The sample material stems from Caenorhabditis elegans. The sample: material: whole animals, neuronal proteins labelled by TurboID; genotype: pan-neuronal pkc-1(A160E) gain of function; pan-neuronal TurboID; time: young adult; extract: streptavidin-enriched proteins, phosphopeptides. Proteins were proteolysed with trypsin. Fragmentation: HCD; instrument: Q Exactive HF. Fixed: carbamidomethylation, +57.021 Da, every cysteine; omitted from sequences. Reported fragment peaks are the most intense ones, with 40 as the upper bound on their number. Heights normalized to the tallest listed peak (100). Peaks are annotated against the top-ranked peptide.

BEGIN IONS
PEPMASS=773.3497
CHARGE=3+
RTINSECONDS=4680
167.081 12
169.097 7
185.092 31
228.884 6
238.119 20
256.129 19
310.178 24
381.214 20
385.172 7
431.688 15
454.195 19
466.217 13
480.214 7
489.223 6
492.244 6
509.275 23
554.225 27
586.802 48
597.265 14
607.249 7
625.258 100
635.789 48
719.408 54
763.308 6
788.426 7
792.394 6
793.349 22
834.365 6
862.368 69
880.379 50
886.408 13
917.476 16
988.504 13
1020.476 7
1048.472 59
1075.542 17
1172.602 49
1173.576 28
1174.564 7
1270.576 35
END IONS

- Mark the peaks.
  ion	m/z
b6	625.258
b9-H2O	862.368
b11	1048.472
y6	719.408
b9	880.379
y11-H3PO4	1172.602
y11-H3PO4^2	586.802
y11^2	635.789
y11	1270.576
int(SP)	185.092
b5	554.225
y2	310.178
y4	509.275
b8	793.349
y3	381.214
int(PAS-H2O)	238.119
int(PAS)	256.129
y10-H3PO4	1075.542
y8-H3PO4	917.476
b9-H2O^2	431.688
a6	597.265
y7	886.408
y9-H3PO4	988.504
int(SP-H2O)	167.081
int(AP)	169.097
b10-H2O^2	480.214
y7-H3PO4	788.426
b6-H2O	607.249
a11	1020.476
int(PSAE)	385.172
b10^2	489.223
y4-NH3	492.244

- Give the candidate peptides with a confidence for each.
  VDSHDAPASPAPSAES[Phospho]PIQAYK
Confidence: high

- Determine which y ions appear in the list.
  y2, y3, y4, y6, y7 and y11.

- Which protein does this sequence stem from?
  AO13 ankyrin (unc-44, Q17343), residues 4340 to 4361.

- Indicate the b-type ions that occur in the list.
  b5, b6, b8, b9, b10 and b11.